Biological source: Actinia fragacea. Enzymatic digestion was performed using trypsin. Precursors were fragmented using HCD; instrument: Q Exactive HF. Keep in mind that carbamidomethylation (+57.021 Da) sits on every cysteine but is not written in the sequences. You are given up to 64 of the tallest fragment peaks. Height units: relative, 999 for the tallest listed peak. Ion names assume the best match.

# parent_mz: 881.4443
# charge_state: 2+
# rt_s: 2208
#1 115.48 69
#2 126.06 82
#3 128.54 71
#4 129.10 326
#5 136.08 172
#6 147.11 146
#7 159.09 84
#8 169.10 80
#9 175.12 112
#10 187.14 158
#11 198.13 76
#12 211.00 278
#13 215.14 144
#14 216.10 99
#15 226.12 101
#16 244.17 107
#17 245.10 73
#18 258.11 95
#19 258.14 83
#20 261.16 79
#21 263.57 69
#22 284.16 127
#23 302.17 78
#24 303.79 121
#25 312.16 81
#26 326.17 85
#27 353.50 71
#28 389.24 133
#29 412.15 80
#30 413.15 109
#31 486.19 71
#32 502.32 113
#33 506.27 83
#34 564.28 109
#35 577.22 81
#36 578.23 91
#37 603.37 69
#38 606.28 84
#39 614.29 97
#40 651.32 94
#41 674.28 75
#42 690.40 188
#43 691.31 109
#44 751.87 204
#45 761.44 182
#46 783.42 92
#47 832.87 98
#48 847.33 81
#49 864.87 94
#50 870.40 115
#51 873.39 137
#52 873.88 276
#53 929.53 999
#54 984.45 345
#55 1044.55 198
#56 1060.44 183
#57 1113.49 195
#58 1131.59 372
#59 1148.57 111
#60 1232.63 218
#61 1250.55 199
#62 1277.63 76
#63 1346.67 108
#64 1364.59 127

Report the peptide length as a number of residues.
17 residues in total.

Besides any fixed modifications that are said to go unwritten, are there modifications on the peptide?
Nope.

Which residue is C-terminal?
Lysine [K].

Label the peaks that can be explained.
y1 +K = 147.11; y3 +LE = 389.24; y4 +L = 502.32; y5 +T = 603.37; y6 +S = 690.40; y7 +A = 761.44; y9 +PA = 929.53; y10 +D = 1044.55; y11 +S = 1131.59; y12 +T = 1232.63; y13 +N = 1346.67; b2 +IT = 215.14; b3 +S = 302.17; y1-H2O = 129.10; y2-H2O = 258.14; b3-H2O = 284.16; a2 = 187.14

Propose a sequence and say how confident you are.
ITSNNTSDPAASTLLEK
Conf.: 0.99